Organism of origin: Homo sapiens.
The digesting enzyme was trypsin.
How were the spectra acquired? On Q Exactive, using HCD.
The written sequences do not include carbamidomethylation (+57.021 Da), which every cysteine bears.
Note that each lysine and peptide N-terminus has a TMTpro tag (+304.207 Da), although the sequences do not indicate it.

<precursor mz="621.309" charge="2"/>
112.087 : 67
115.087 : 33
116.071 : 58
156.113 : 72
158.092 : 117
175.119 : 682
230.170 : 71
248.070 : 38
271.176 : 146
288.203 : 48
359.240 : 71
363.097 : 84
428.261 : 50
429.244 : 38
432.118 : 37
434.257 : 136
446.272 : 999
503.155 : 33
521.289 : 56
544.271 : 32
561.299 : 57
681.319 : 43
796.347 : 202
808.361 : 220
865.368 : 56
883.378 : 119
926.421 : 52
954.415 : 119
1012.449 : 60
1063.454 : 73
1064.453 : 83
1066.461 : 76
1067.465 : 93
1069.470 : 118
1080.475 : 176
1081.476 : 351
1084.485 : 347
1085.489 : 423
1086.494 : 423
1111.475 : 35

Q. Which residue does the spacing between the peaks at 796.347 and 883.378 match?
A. Taking the difference yields 87.031, in agreement with serine (S), residue mass 87.032.

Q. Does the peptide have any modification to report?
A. Modifications to report: none.

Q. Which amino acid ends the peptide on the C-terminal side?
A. Arginine, symbol R.

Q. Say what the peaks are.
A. 175.119 y1 +R; 288.203 y2 +L; 359.240 y3 +A; 446.272 y4 +S; 561.299 y5 +D; 808.361 y7 +SC; 434.257 b1 +E; 521.289 b2 +S; 681.319 b3 +C; 796.347 b4 +D; 883.378 b5 +S; 954.415 b6 +A; 158.092 y1-NH3; 271.176 y2-NH3; 428.261 y4-H2O; 429.244 y4-NH3; 544.271 y5-NH3; 865.368 b5-H2O; 926.421 a6; 248.070 int SC; 363.097 int SCD; 112.087 imm(R-NH3)

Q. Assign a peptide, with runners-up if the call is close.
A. ESCDSALR (99%)